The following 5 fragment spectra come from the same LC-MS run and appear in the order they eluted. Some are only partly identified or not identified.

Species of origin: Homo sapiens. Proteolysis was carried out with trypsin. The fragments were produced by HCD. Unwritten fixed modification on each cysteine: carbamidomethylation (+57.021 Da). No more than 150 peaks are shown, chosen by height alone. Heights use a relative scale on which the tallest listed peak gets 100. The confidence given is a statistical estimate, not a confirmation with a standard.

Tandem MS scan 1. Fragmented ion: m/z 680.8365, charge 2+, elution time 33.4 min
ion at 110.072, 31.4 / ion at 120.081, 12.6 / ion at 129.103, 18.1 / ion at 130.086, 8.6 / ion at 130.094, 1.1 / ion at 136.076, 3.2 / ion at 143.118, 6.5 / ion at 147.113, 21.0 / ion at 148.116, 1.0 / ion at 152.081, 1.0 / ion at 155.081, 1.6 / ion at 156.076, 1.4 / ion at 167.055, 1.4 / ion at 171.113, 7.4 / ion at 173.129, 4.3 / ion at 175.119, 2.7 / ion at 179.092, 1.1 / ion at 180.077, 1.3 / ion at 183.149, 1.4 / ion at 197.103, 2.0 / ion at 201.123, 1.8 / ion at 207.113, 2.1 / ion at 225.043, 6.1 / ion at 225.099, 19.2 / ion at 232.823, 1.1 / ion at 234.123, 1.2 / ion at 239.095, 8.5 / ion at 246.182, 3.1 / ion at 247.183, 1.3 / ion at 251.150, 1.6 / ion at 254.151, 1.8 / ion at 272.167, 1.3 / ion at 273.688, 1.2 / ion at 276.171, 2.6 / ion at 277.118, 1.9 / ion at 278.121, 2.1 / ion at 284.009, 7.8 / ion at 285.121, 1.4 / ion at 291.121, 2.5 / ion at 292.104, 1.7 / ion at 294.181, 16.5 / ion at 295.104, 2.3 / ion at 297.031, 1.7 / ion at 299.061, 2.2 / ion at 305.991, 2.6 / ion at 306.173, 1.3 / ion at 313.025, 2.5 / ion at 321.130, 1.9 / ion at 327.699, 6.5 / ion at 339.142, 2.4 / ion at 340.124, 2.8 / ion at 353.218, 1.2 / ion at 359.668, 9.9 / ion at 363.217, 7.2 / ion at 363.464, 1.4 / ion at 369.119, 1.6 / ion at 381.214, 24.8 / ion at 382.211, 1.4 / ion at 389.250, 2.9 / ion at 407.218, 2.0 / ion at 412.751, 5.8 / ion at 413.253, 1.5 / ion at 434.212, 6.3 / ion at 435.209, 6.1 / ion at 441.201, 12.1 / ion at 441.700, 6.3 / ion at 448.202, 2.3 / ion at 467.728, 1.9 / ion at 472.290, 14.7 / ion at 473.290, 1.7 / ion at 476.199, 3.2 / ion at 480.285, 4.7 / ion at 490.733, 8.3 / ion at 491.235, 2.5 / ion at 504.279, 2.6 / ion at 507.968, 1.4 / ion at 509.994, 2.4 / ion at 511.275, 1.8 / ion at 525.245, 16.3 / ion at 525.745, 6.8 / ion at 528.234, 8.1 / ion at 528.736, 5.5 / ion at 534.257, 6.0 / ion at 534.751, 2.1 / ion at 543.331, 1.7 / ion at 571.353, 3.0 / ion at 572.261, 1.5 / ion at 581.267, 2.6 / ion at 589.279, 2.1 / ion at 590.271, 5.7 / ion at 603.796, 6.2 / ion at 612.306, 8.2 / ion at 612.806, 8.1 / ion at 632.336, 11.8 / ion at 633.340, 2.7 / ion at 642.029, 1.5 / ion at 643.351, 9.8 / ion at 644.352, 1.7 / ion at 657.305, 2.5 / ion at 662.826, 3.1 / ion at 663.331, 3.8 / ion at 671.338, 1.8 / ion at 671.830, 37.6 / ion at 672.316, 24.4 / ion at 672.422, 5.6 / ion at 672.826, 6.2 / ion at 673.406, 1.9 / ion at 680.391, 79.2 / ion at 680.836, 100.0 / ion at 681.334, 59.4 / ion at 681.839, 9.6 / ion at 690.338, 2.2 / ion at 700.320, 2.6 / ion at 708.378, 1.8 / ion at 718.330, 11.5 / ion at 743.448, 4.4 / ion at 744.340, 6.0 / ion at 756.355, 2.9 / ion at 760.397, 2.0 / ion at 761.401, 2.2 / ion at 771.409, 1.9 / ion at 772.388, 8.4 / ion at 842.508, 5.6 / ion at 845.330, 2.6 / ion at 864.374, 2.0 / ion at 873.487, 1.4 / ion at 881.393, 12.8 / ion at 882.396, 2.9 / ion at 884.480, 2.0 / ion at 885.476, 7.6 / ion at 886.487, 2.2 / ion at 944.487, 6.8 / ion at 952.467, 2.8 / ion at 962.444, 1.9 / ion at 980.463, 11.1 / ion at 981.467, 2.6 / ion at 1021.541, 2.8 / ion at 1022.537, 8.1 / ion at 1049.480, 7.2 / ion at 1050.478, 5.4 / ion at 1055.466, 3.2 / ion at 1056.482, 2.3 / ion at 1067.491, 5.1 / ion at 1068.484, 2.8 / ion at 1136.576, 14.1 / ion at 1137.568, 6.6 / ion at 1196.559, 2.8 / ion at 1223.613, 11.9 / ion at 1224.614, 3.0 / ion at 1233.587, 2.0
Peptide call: HSNHLQ(deam)YVSFK
Conf.: 95%
Peak annotations: 147.113 y1, 294.181 y2, 381.214 y3, 480.285 y4, 643.351 y5, 772.388 y6, 885.476 y7, 1022.537 y8, 1136.576 y9, 1223.613 y10, 612.306 y10++, 225.099 b2, 339.142 b3, 476.199 b4, 589.279 b5, 718.330 b6, 359.668 b6++, 881.393 b7, 441.201 b7++, 980.463 b8, 490.733 b8++, 1067.491 b9, 534.257 b9++, 129.103 y1-H2O, 130.086 y1-NH3, 276.171 y2-H2O, 603.796 y10-NH3++, 321.130 b3-H2O, 572.261 b5-NH3, 700.320 b6-H2O, 864.374 b7-NH3, 962.444 b8-H2O, 1049.480 b9-H2O, 525.245 b9-H2O++, 1196.559 b10-H2O, 197.103 a2, 690.338 a6, 952.467 a8, 671.830 precursor-H2O++, 672.316 precursor-NH3++, 680.836 precursor++, 251.150 internal HL, 110.072 imm H, 120.081 imm F, 136.076 imm Y, 148.116 y1 13C, 441.700 b7++ 13C, 491.235 b8++ 13C, 525.745 b9-H2O++ 13C, 612.806 y10++ 13C, 644.352 y5 13C, 681.334 precursor++ 13C, 681.839 precursor++ 13C2, 882.396 b7 13C, 886.487 y7 13C, 981.467 b8 13C, 1050.478 b9-H2O 13C, 1224.614 y10 13C

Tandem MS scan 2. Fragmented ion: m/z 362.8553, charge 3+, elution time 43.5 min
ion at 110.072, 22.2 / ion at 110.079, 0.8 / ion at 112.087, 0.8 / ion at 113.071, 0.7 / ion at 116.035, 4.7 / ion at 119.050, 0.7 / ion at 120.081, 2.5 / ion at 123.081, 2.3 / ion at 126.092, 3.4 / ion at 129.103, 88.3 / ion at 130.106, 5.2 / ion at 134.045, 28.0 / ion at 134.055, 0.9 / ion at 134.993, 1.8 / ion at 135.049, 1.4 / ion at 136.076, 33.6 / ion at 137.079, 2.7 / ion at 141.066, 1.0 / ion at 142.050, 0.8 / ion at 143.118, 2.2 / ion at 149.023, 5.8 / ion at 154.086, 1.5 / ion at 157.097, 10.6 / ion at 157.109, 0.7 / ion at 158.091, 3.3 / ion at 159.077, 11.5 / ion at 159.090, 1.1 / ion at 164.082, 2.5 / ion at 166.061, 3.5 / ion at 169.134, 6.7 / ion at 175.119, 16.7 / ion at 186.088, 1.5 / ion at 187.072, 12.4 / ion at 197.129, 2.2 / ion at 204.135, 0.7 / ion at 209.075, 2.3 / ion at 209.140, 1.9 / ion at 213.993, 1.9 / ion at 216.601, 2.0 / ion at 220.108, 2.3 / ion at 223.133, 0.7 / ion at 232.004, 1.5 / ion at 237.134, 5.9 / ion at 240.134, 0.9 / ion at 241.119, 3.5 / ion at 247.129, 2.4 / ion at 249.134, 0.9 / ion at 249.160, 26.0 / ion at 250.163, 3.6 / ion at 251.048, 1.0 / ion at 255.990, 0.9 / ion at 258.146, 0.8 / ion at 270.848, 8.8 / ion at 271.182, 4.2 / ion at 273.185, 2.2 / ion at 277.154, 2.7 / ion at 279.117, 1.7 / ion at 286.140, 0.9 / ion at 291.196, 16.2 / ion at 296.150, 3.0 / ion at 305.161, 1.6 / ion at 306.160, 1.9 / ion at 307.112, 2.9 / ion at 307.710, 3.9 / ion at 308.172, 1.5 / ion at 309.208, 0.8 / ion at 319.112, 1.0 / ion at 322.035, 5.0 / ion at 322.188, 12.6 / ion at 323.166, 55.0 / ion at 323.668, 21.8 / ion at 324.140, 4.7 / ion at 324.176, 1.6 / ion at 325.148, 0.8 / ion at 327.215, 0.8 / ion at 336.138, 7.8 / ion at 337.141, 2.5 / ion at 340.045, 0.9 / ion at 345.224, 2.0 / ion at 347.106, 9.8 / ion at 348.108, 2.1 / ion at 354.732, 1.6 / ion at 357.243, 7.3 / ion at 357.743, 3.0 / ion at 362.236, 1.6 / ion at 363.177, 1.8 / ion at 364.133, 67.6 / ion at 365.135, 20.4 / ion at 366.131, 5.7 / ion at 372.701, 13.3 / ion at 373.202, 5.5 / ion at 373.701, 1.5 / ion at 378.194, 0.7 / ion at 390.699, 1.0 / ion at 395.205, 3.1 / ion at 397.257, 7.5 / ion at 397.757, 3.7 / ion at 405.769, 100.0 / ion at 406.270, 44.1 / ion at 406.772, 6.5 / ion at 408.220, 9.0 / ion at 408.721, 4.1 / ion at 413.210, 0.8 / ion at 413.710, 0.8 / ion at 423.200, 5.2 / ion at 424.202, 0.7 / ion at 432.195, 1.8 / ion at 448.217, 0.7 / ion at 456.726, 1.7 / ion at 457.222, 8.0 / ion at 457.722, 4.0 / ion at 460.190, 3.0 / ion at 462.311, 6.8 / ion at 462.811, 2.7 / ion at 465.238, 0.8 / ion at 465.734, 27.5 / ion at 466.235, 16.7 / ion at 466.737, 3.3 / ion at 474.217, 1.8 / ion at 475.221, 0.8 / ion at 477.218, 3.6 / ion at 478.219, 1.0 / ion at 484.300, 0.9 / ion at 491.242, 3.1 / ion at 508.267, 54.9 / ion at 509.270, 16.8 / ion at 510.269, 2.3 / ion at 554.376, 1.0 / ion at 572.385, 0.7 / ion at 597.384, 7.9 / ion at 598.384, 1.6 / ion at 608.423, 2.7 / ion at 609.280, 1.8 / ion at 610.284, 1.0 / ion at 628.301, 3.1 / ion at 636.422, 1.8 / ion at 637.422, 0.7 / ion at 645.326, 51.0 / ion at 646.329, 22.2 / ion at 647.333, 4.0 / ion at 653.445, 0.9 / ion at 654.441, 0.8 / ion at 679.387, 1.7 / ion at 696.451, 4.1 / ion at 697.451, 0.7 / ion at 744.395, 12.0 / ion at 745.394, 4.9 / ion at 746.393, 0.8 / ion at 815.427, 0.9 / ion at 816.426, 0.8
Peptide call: GVN(deam)AVHWFR
Conf.: 99%
Peak annotations: 175.119 y1, 322.188 y2, 508.267 y3, 645.326 y4, 323.166 y4++, 744.395 y5, 372.701 y5++, 815.427 y6, 408.220 y6++, 465.734 y7++, 157.097 b2, 456.726 b8++, 157.109 y1-H2O, 158.091 y1-NH3, 305.161 y2-NH3, 491.242 y3-NH3, 628.301 y4-NH3, 457.222 y7-NH3++, 325.148 b4-H2O, 129.103 a2, 159.077 internal N(deam)A-CO, 187.072 internal N(deam)A, 209.140 internal VH-CO, 237.134 internal VH, 286.140 internal VN(deam)A, 308.172 internal AVH, 423.200 internal N(deam)AVH, 110.072 imm H, 112.087 imm R-NH3, 120.081 imm F, 159.090 imm W, 130.106 a2 13C, 323.668 y4++ 13C, 373.202 y5++ 13C, 373.701 y5++ 13C2, 408.721 y6++ 13C, 424.202 internal N(deam)AVH 13C, 457.722 y7-NH3++ 13C, 466.235 y7++ 13C, 466.737 y7++ 13C2, 509.270 y3 13C, 510.269 y3 13C2, 646.329 y4 13C, 647.333 y4 13C2, 745.394 y5 13C, 746.393 y5 13C2, 816.426 y6 13C

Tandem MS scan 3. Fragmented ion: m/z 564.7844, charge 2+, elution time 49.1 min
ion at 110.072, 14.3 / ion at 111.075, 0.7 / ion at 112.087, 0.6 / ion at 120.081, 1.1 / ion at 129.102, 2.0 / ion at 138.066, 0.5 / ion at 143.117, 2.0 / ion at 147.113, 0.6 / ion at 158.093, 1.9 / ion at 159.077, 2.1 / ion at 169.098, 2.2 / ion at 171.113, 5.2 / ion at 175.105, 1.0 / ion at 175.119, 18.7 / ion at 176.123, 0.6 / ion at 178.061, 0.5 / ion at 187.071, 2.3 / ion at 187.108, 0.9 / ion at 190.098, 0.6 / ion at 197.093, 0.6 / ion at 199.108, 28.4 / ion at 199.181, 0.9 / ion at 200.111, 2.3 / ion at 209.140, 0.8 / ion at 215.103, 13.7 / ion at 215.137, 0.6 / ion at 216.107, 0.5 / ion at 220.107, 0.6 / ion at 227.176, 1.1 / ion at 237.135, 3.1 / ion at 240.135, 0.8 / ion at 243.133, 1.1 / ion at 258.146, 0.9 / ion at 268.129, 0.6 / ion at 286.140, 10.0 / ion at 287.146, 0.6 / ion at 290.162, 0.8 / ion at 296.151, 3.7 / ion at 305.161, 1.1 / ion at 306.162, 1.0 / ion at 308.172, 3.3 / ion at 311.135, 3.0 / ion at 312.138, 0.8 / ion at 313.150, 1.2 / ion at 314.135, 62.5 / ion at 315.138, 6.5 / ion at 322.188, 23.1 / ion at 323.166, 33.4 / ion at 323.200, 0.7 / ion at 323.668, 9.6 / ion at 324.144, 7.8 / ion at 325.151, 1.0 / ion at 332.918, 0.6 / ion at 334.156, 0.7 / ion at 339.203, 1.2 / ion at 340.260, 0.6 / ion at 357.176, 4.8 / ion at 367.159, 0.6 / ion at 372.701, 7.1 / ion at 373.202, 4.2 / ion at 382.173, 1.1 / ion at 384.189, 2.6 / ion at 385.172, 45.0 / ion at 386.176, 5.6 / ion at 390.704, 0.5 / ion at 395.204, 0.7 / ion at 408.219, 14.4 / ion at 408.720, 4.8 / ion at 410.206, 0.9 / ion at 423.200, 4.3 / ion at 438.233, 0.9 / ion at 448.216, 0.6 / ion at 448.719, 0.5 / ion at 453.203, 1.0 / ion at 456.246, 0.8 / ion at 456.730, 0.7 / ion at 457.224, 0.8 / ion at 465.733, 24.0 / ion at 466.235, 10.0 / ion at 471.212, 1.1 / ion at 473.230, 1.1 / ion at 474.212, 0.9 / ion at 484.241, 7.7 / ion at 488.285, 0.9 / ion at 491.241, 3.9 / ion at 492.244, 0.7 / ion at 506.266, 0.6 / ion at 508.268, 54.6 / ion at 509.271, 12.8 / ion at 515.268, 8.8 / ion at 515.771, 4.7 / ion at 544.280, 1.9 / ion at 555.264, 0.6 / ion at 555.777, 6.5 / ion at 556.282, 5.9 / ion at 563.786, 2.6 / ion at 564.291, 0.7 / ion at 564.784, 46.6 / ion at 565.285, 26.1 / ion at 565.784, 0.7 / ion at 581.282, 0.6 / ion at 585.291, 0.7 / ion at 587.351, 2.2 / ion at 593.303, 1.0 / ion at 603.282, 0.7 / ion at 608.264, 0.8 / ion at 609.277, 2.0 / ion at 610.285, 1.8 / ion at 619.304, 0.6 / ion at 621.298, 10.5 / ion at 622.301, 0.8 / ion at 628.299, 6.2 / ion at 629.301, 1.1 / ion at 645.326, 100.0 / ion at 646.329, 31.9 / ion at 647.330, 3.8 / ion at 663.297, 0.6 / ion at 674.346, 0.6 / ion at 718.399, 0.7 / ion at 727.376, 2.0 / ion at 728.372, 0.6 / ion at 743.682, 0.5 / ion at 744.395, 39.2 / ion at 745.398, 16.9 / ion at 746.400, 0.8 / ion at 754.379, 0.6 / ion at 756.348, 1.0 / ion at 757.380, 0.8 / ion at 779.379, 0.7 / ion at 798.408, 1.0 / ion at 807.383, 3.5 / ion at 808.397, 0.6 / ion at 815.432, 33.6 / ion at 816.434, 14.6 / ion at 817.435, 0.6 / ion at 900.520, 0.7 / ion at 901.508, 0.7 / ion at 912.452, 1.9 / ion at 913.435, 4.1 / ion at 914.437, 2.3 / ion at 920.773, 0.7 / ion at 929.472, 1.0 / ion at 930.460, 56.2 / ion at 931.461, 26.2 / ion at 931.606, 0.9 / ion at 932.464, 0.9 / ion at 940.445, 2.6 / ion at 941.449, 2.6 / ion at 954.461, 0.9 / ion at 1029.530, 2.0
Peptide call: (carb)-GVNAVHWFR
Conf.: 90%
Peak annotations: 175.119 y1, 322.188 y2, 508.268 y3, 645.326 y4, 323.166 y4++, 744.395 y5, 372.701 y5++, 815.432 y6, 408.219 y6++, 929.472 y7, 807.383 b7, 954.461 b8, 158.093 y1-NH3, 305.161 y2-NH3, 491.241 y3-NH3, 628.299 y4-NH3, 798.408 y6-NH3, 912.452 y7-NH3, 456.730 y7-NH3++, 506.266 y8-NH3++, 143.117 internal AV-CO, 171.113 internal AV, 209.140 internal VH-CO, 237.135 internal VH, 296.151 internal HW-CO, 306.162 internal WF-CO, 308.172 internal AVH, 324.144 internal HW, 334.156 internal WF, 471.212 internal HWF, 110.072 imm H, 112.087 imm R-NH3, 120.081 imm F, 111.075 imm H 13C, 176.123 y1 13C, 323.668 y4++ 13C, 325.151 internal HW 13C, 373.202 y5++ 13C, 408.720 y6++ 13C, 492.244 y3-NH3 13C, 509.271 y3 13C, 629.301 y4-NH3 13C, 646.329 y4 13C, 647.330 y4 13C2, 745.398 y5 13C, 746.400 y5 13C2, 816.434 y6 13C, 817.435 y6 13C2

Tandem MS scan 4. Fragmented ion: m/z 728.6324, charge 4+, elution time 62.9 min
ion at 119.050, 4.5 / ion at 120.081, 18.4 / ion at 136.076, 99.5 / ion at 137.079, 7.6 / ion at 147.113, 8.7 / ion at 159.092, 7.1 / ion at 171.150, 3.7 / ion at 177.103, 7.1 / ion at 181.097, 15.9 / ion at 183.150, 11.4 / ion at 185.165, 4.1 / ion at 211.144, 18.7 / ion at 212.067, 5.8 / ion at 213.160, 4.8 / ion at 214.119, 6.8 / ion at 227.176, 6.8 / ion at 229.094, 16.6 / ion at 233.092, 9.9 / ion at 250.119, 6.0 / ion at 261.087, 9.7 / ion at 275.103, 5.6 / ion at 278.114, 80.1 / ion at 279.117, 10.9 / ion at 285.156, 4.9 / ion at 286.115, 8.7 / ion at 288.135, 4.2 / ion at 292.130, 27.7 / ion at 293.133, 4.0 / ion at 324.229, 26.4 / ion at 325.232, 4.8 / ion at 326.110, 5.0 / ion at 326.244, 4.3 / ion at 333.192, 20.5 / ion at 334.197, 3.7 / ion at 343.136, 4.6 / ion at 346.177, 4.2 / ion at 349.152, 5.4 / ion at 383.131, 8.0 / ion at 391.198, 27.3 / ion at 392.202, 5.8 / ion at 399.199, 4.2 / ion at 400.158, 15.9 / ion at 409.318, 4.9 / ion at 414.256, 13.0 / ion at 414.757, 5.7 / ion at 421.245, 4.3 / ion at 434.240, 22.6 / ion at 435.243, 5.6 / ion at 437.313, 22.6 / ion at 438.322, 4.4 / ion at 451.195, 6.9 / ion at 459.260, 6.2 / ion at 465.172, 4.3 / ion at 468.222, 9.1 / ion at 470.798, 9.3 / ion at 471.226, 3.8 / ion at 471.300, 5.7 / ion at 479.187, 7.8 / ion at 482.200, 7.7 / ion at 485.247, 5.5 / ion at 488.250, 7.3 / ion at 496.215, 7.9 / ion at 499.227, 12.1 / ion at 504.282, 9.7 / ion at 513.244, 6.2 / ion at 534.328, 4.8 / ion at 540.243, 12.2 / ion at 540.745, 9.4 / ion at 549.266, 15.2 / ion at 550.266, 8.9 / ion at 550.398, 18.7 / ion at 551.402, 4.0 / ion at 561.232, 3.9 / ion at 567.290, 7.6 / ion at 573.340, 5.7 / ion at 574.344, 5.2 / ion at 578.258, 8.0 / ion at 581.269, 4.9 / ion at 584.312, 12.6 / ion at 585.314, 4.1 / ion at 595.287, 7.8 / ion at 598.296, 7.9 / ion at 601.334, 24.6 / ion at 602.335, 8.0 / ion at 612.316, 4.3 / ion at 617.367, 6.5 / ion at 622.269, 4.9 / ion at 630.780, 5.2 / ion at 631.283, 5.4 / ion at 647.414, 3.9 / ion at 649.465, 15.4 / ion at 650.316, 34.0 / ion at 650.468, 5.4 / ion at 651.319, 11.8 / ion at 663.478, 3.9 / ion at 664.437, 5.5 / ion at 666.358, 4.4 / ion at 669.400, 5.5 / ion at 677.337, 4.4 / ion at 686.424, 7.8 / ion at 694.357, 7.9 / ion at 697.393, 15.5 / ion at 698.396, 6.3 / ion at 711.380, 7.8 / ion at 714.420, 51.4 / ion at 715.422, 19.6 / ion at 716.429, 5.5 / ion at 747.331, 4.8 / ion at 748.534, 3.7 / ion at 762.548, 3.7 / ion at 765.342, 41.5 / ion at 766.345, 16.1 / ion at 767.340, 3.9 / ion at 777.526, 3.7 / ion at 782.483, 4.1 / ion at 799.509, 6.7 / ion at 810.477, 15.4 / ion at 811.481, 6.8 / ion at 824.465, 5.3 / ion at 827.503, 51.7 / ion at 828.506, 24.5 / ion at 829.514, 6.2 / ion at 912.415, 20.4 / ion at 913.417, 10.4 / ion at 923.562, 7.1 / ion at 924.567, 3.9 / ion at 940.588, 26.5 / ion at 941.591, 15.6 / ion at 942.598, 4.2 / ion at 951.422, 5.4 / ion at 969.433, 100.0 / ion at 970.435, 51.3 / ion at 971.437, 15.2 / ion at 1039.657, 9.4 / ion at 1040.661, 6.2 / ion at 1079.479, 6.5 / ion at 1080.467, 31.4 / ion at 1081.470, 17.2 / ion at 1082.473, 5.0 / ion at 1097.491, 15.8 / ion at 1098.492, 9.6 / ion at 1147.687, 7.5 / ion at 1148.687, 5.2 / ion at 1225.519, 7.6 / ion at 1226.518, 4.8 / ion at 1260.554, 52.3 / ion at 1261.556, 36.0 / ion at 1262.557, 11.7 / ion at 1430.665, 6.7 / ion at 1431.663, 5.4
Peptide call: YNLPIILLVVNNNGIYQGFDTDTWK selected as M+1
Conf.: 65%
Also possible: YNLPIILLVVNNN(deam)GIYQGFDTDTWK (confidence 15%); none of these (confidence 20%)
Peak annotations for the first candidate: 147.113 y1, 333.192 y2, 434.240 y3, 549.266 y4, 650.316 y5, 765.342 y6, 912.415 y7, 969.433 y8, 1097.491 y9, 1260.554 y10, 630.780 y10++, 1430.665 y12, 278.114 b2, 391.198 b3, 488.250 b4, 601.334 b5, 714.420 b6, 827.503 b7, 940.588 b8, 1039.657 b9, 747.331 y6-H2O, 951.422 y8-H2O, 1079.479 y9-H2O, 1080.467 y9-NH3, 540.243 y9-H2O++, 622.269 y10-NH3++, 261.087 b2-NH3, 471.226 b4-NH3, 584.312 b5-NH3, 697.393 b6-NH3, 810.477 b7-NH3, 923.562 b8-NH3, 250.119 a2, 573.340 a5, 686.424 a6, 799.509 a7, 183.150 internal LP-CO, 185.165 internal LV-CO, 211.144 internal LP, 213.160 internal LV, 214.119 internal VN, 227.176 internal II, 229.094 internal NN, 285.156 internal NGI, 286.115 internal NNG, 288.135 internal TW, 292.130 internal YQ, 324.229 internal LPI, 326.244 internal LLV, 343.136 internal NNN, 349.152 internal YQG, 399.199 internal NNGI, 400.158 internal NNNG, 437.313 internal LPII, 550.398 internal PIILL, 649.465 internal PIILLV, 120.081 imm F, 136.076 imm Y, 159.092 imm W, 137.079 imm Y 13C, 279.117 b2 13C, 293.133 internal YQ 13C, 325.232 internal LPI 13C, 334.197 y2 13C, 392.202 b3 13C, 435.243 y3 13C, 540.745 y9-H2O++ 13C, 550.266 y4 13C, 551.402 internal PIILL 13C, 574.344 a5 13C, 585.314 b5-NH3 13C, 602.335 b5 13C, 631.283 y10++ 13C, 650.468 internal PIILLV 13C, 651.319 y5 13C, 698.396 b6-NH3 13C, 715.422 b6 13C, 716.429 b6 13C2, 766.345 y6 13C, 811.481 b7-NH3 13C, 828.506 b7 13C, 829.514 b7 13C2, 913.417 y7 13C, 924.567 b8-NH3 13C, 941.591 b8 13C, 942.598 b8 13C2, 970.435 y8 13C, 971.437 y8 13C2, 1040.661 b9 13C, 1081.470 y9-NH3 13C, 1082.473 y9-NH3 13C2, 1098.492 y9 13C, 1261.556 y10 13C, 1262.557 y10 13C2, 1431.663 y12 13C

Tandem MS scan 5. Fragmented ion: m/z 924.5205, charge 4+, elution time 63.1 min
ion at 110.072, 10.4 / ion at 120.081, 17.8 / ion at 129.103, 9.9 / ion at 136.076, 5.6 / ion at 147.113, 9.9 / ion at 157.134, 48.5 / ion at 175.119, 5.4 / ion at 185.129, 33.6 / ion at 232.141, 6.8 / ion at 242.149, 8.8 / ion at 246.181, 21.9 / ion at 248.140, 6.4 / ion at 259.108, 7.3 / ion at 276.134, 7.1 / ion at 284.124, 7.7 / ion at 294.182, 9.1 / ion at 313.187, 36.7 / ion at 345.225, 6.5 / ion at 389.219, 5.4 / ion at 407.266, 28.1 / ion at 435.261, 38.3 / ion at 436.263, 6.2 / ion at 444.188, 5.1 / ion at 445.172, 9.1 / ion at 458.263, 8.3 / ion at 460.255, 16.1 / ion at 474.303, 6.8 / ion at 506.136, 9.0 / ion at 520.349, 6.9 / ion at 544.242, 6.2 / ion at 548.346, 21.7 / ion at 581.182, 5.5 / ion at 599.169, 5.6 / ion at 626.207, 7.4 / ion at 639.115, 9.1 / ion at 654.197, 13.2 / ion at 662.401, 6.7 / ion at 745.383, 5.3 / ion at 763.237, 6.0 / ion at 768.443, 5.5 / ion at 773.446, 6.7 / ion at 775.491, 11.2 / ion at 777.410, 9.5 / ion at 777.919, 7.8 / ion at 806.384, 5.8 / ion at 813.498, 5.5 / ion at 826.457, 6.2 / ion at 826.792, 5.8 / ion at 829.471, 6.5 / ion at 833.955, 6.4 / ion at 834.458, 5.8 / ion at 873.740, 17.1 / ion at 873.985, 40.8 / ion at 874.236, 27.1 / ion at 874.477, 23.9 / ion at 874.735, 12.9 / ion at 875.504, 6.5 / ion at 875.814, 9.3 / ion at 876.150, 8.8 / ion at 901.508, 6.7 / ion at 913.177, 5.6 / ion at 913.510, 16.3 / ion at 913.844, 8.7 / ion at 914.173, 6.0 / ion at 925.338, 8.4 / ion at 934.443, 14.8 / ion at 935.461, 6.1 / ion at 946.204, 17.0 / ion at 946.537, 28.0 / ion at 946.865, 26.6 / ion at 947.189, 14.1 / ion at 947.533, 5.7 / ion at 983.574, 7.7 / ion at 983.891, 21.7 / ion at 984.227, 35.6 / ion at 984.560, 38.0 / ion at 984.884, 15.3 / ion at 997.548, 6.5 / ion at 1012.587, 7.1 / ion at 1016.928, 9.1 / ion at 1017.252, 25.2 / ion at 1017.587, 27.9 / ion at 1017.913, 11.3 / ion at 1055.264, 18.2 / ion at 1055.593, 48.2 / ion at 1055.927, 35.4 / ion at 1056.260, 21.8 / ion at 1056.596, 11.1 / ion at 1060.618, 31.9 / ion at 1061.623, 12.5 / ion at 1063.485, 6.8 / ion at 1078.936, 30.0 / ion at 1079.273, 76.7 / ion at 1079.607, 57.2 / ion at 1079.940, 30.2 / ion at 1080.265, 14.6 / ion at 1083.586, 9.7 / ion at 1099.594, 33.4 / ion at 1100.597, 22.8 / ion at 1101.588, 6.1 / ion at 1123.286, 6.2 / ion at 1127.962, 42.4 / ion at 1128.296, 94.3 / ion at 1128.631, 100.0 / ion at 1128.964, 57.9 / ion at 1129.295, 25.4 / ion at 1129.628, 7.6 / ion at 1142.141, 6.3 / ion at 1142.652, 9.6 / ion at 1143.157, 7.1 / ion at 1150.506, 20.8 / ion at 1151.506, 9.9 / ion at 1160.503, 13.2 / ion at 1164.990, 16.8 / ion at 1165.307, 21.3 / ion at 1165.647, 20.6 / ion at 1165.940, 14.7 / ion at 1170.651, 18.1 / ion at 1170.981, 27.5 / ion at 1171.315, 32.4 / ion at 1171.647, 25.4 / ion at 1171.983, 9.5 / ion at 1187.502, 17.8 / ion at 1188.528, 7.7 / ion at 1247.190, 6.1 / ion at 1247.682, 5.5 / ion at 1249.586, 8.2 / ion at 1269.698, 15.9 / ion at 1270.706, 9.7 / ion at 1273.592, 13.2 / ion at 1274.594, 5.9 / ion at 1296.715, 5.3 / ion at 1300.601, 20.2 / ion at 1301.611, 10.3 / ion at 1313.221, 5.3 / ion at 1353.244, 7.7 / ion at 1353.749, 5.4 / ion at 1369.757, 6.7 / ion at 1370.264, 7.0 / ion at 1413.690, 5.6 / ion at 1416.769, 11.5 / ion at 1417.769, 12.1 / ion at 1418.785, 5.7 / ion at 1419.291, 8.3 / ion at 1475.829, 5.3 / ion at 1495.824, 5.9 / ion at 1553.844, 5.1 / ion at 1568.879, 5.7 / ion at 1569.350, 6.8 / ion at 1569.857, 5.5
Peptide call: ALQFADVIVLFGARLNWILHFGLPPRYQPDVK selected as M+1
Conf.: 80%
Also possible: ALQFADVIVLFGARLN(deam)WILHFGLPPRYQPDVK (confidence 5%)
Peak annotations for the first candidate: 147.113 y1, 246.181 y2, 458.263 y4, 1099.594 y9, 1269.698 y11, 1416.769 y12, 1553.844 y13, 777.410 y13++, 833.955 y14++, 826.457 y21+++, 913.177 y23+++, 946.204 y24+++, 983.891 y25+++, 1016.928 y26+++, 1055.264 y27+++, 1078.936 y28+++, 1127.962 y29+++, 1170.651 y30+++, 185.129 b2, 313.187 b3, 460.255 b4, 745.383 b7, 129.103 y1-H2O, 157.134 a2, 276.134 internal FGA, 389.219 internal LQF, 110.072 imm H, 120.081 imm F, 136.076 imm Y, 826.792 y21+++ 13C, 834.458 y14++ 13C, 913.510 y23+++ 13C, 913.844 y23+++ 13C2, 914.173 y23+++ 13C3, 946.537 y24+++ 13C, 946.865 y24+++ 13C2, 984.227 y25+++ 13C, 984.560 y25+++ 13C2, 1055.593 y27+++ 13C, 1055.927 y27+++ 13C2, 1056.260 y27+++ 13C3, 1079.273 y28+++ 13C, 1079.607 y28+++ 13C2, 1079.940 y28+++ 13C3, 1100.597 y9 13C, 1128.296 y29+++ 13C, 1128.631 y29+++ 13C2, 1128.964 y29+++ 13C3, 1170.981 y30+++ 13C, 1171.315 y30+++ 13C2, 1171.647 y30+++ 13C3, 1270.706 y11 13C, 1417.769 y12 13C